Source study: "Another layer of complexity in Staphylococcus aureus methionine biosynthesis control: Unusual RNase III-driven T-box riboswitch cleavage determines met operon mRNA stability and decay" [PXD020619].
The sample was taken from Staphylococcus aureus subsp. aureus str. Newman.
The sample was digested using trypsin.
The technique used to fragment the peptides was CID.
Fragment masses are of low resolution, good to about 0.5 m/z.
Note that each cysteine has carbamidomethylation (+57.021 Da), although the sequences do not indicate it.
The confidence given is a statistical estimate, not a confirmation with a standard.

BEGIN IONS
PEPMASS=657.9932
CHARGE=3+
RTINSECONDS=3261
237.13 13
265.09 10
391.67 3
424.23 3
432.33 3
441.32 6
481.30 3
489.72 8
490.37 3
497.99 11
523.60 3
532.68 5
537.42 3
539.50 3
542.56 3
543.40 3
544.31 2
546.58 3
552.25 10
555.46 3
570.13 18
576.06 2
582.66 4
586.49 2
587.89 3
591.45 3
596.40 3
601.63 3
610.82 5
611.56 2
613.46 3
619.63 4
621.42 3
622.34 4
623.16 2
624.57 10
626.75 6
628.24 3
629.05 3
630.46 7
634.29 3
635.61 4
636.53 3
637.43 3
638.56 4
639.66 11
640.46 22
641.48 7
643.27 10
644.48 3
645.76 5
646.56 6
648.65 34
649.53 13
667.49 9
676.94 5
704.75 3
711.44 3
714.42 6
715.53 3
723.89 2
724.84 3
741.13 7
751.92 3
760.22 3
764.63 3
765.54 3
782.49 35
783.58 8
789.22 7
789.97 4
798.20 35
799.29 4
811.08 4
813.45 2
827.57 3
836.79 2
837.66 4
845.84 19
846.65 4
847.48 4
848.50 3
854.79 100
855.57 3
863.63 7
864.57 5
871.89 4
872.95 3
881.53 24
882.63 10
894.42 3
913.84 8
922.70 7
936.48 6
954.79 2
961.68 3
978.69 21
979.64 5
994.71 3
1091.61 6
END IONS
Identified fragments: 552.25 (y(4)), 667.49 (y(5) +D), 782.49 (y(6) +D), 881.53 (y(7) +V), 994.71 (y(8) +I), 497.99 (y(8)(2+)), 798.20 (y(13)(2+)), 854.79 (y(14)(2+) +I), 570.13 (y(14)(3+)), 624.57 (y(15)(3+) +Y), 265.09 (b(2) +TY), 978.69 (b(8)), 237.13 (a(2)), 783.58 (y(6) M+1), 882.63 (y(7) M+1), 979.64 (b(8) M+1)
First choice: TYINKDQDIVDDYKNK 99%
Calculated monoisotopic mass: 1970.9585 Da | Intensity explained: 44% | Bond coverage: 8 of 15 | Protein's organism: Staphylococcus aureus | Order taken from the database: N4-D8, Y13-K16